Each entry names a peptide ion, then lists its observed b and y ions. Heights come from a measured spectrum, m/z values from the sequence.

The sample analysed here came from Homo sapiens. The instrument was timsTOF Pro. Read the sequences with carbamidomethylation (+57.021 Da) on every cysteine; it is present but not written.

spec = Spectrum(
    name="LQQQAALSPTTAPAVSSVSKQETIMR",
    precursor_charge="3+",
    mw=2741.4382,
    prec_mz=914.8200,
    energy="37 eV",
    Mz=[1187.126, 1178.620, 1123.096, 1087.578, 1052.059, 995.517, 952.001, 903.475, 840.457, 753.425, 640.341, 569.304, 498.267],
    RelativeIntensity=[45, 39, 49, 17, 47, 100, 73, 89, 62, 60, 56, 75, 50],
    annotation=["y23^2+", "y10", "y22^2+", "y21^2+", "y20^2+", "y19^2+", "y18^2+", "y17^2+", "b8", "b7", "b6", "b5", "b4"]
)

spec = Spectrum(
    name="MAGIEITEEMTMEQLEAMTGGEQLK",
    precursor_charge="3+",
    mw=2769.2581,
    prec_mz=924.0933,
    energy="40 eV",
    Mz=[1105.490, 1063.509, 974.450, 934.466, 863.429, 845.407, 732.389, 631.341, 615.317, 574.320, 517.298, 502.233, 373.190],
    RelativeIntensity=[69, 64, 100, 26, 60, 84, 74, 61, 61, 11, 52, 32, 43],
    annotation=["b10", "y10", "b9", "y9", "y8", "b8", "y7", "y6", "b6", "y5", "y4", "b5", "b4"]
)

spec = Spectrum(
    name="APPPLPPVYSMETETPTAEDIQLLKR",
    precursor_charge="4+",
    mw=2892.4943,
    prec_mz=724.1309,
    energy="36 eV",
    Mz=[1283.732, 1186.679, 1085.631, 1019.556, 1014.594, 932.524, 885.552, 872.460, 807.938, 770.525, 769.461, 757.415, 692.893, 670.392, 657.441, 642.370, 593.843, 573.340, 543.319, 476.287, 303.214],
    RelativeIntensity=[13, 58, 21, 39, 45, 38, 25, 42, 7, 48, 61, 24, 100, 36, 46, 81, 61, 21, 37, 70, 56],
    annotation=["y11", "y10", "y9", "b10", "y8", "b9", "y7", "y15^2+", "y14^2+", "y6", "b8", "y13^2+", "y12^2+", "b7", "y5", "y11^2+", "y10^2+", "b6", "y9^2+", "b5", "y2"]
)

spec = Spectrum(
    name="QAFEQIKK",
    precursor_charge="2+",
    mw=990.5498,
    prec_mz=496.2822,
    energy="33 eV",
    Mz=[863.499, 792.461, 645.393, 516.350, 476.214, 275.208],
    RelativeIntensity=[82, 47, 79, 77, 100, 65],
    annotation=["y7", "y6", "y5", "y4", "b4", "y2"]
)